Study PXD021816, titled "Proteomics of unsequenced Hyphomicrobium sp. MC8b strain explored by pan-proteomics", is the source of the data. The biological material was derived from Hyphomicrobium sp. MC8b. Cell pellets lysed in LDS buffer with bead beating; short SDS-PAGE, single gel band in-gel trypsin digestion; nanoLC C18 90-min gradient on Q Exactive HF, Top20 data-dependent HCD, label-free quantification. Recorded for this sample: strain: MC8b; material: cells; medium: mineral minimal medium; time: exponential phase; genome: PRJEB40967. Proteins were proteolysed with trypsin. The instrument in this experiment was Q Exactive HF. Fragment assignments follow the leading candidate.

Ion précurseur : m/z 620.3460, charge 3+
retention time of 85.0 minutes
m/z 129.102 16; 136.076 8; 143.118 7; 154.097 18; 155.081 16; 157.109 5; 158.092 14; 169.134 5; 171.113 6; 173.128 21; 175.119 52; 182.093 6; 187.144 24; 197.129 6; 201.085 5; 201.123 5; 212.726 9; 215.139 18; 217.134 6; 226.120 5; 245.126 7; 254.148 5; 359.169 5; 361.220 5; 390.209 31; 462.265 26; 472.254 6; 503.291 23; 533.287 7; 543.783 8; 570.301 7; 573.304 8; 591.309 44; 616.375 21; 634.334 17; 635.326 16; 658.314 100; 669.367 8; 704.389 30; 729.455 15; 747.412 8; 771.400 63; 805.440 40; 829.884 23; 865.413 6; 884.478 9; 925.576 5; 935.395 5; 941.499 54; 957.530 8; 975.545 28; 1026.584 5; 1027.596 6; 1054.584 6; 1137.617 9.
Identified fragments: 175.119 is y1 +R, 361.220 is y3 +VS, 462.265 is y4 +T, 591.309 is y5 +E, 704.389 is y6 +I, 805.440 is y7 +T, 975.545 is y9 +GL, 359.169 is b3 +RSD, 472.254 is b4 +I, 658.314 is b6 +AD, 771.400 is b7 +L, 884.478 is b8 +L, 941.499 is b9 +G, 1054.584 is b10 +L, 157.109 is y1-H2O, 158.092 is y1-NH3, 245.126 is y2-NH3, 573.304 is y5-H2O, 957.530 is y9-H2O, 1137.617 is b11-H2O, 143.118 is int. LG-CO, 171.113 is int. LG, 173.128 is int. TV-CO, 187.144 is int. LT-CO, 197.129 is int. LT-H2O, 201.123 is int. TV, 215.139 is int. LT
Likeliest peptide: RSDIADLLGLTIETVSR (confidence 99%)
Mods: none
Molecular formula: C79H139N23O28
Error: +0.1 ppm
Share of listed intensity explained: 66%
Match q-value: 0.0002
Precursor neutral mass: 1858.016 Da